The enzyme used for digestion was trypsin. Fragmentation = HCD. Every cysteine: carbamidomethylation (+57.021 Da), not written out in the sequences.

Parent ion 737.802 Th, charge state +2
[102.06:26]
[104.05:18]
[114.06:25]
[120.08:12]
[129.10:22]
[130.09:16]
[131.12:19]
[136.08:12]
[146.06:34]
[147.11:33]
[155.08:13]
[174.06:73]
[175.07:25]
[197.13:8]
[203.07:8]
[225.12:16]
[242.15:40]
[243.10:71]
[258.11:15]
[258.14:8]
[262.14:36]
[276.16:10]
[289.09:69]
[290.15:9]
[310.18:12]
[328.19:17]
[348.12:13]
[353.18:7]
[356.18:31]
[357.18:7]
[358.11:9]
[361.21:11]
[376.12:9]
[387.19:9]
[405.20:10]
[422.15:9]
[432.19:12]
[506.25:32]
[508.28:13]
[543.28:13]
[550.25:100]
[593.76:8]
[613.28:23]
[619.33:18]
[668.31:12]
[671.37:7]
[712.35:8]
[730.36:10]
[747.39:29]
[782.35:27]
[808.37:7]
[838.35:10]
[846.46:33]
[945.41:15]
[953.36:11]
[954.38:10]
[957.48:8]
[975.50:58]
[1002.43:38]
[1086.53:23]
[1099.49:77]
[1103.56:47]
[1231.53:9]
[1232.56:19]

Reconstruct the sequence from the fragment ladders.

The precursor has m/z 737.802 and charge 2+, which gives a neutral mass of 1473.589 Da.

From the C-terminus, the y series, with water plus one proton (19.018) as its origin:
y1 147.11: +128.09 = K
y2 262.14: +115.03 = D
y3 361.21: +99.07 = V
y4 508.28: +147.07 = F
y5 668.31: +160.03 = C(+57.02)
y6 782.35: +114.04 = N
y7 945.41: +163.06 = Y
y8 1002.43: +57.02 = G
y9 1099.49: +97.06 = P
MH+ - last y ion: 375.11 = an unassigned stretch

Here is the b series, read from the N-terminus and starting from a proton (1.007):
b1 174.06: +173.05 = M with the terminal +42.01
b2 289.09: +115.03 = D
b3 376.12: +87.03 = S

Record: peptide (+42.01)-MDSPGYNCFVDK, matched; mass 1473.590 Da, calculated.

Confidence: 99%
Assignments: 104.05 Imm-M | 120.08 Imm-F | 129.10 y(1)-H2O | 130.09 y(1)-NH3 | 136.08 Imm-Y | 146.06 a(1) | 147.11 y(1) | 155.08 int PG | 174.06 b(1) | 175.07 int DS-CO | 203.07 int DS | 262.14 y(2) | 289.09 b(2) | 348.12 a(3) | 358.11 b(3)-H2O | 361.21 y(3) | 376.12 b(3) | 422.15 int NCF | 432.19 int PGYN | 508.28 y(4) | 550.25 y(9)²⁺ | 593.76 y(10)²⁺ | 668.31 y(5) | 782.35 y(6) | 945.41 y(7) | 1002.43 y(8) | 1099.49 y(9)